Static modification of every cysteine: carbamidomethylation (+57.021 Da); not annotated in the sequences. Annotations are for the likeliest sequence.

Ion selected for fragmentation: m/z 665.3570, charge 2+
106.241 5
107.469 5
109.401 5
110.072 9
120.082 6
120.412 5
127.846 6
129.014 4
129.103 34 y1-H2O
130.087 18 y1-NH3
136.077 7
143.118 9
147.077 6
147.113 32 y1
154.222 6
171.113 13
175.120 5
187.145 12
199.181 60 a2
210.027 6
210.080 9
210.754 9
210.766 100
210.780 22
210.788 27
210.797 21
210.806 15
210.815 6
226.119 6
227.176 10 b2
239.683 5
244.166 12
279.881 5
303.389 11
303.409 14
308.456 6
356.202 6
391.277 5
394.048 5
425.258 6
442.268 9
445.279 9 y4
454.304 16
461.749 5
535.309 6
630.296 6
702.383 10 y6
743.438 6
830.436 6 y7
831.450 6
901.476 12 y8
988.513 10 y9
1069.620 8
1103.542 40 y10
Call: LIDSAQEQAQVK, 99%
Modifications: none
Calculated monoisotopic mass: 1328.6936 Da
Precursor mass error: +4.4 ppm
Explained intensity: 34%
Bonds covered: 7 of 11
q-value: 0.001
Measured neutral mass: 1328.699 Da

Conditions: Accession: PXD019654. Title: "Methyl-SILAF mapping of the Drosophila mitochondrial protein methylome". Source organism: Drosophila melanogaster. Digestion was done with trypsin. Fragment ions were generated by HCD.